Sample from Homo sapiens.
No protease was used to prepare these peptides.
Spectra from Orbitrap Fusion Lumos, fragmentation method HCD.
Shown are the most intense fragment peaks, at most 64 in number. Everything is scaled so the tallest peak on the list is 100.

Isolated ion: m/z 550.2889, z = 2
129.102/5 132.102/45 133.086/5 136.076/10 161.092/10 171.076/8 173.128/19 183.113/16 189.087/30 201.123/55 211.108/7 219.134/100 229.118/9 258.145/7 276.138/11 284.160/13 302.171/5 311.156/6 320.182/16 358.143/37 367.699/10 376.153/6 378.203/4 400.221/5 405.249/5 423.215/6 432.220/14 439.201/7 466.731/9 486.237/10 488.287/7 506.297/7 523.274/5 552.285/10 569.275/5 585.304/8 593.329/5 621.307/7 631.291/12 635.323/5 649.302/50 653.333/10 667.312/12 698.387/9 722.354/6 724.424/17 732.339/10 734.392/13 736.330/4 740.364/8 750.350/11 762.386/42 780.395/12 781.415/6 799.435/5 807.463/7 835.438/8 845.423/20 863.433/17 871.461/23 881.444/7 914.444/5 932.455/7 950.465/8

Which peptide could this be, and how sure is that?
EVM[Oxidation]KYITSL - 0.99

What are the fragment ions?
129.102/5 [unassigned] 132.102/45 [y1] 133.086/5 [unassigned] 136.076/10 [immonium Y] 161.092/10 [int(TS-CO)] 171.076/8 [int(TS-H2O)] 173.128/19 [unassigned] 183.113/16 [unassigned] 189.087/30 [int(TS)] 201.123/55 [a2] 211.108/7 [b2-H2O] 219.134/100 [y2] 229.118/9 [b2] 258.145/7 [unassigned] 276.138/11 [int(M[Oxidation]K)] 284.160/13 [unassigned] 302.171/5 [y3-H2O] 311.156/6 [unassigned] 320.182/16 [y3] 358.143/37 [b3-H2O] 367.699/10 [unassigned] 376.153/6 [b3] 378.203/4 [int(YIT)] 400.221/5 [unassigned] 405.249/5 [int(KYI)] 423.215/6 [unassigned] 432.220/14 [b7-H2O^2+] 439.201/7 [int(M[Oxidation]KY)] 466.731/9 [unassigned] 486.237/10 [b4-H2O] 488.287/7 [unassigned] 506.297/7 [int(KYIT)] 523.274/5 [unassigned] 552.285/10 [int(M[Oxidation]KYI)] 569.275/5 [unassigned] 585.304/8 [unassigned] 593.329/5 [unassigned] 621.307/7 [unassigned] 631.291/12 [unassigned] 635.323/5 [unassigned] 649.302/50 [b5-H2O] 653.333/10 [unassigned] 667.312/12 [b5] 698.387/9 [unassigned] 722.354/6 [unassigned] 724.424/17 [y6] 732.339/10 [unassigned] 734.392/13 [unassigned] 736.330/4 [unassigned] 740.364/8 [unassigned] 750.350/11 [unassigned] 762.386/42 [b6-H2O] 780.395/12 [b6] 781.415/6 [unassigned] 799.435/5 [unassigned] 807.463/7 [y7-CH4SO] 835.438/8 [unassigned] 845.423/20 [unassigned] 863.433/17 [b7-H2O] 871.461/23 [y7] 881.444/7 [b7] 914.444/5 [unassigned] 932.455/7 [unassigned] 950.465/8 [b8-H2O]

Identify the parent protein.
C-1-tetrahydrofolate synthase, cytoplasmic (MTHFD1, P11586), residues 80 to 88.